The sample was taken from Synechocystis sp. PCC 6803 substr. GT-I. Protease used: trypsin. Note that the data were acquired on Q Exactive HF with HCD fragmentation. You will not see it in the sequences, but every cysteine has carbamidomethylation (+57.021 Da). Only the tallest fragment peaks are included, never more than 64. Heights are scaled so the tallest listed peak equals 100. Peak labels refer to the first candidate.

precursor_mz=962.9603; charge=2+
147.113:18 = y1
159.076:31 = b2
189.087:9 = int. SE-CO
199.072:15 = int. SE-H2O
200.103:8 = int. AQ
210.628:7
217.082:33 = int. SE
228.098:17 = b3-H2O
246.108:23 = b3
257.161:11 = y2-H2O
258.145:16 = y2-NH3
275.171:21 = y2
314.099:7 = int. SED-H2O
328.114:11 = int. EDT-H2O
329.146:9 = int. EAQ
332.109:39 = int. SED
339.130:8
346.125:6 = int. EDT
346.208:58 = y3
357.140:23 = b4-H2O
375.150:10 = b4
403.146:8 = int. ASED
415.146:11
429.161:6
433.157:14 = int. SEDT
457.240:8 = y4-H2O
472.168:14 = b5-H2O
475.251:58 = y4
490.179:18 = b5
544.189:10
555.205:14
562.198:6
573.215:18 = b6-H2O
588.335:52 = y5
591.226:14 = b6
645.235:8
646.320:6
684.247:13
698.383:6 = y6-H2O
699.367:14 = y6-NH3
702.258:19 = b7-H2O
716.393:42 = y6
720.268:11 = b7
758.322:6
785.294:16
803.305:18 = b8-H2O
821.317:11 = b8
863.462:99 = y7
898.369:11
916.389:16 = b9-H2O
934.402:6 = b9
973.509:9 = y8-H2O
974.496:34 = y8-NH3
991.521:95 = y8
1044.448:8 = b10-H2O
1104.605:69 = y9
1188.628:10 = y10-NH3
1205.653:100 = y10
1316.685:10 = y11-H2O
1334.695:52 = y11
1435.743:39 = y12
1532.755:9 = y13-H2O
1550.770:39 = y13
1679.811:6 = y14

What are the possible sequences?
SASEDTETLQFQLEAQK
Posterior probability: 99%

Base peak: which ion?
m/z 1205.653 is y10: the last 10 residues (TLQFQLEAQK), charge 1+.

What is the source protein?
Sll1665 protein (sll1665, P72805), residues 45 to 61.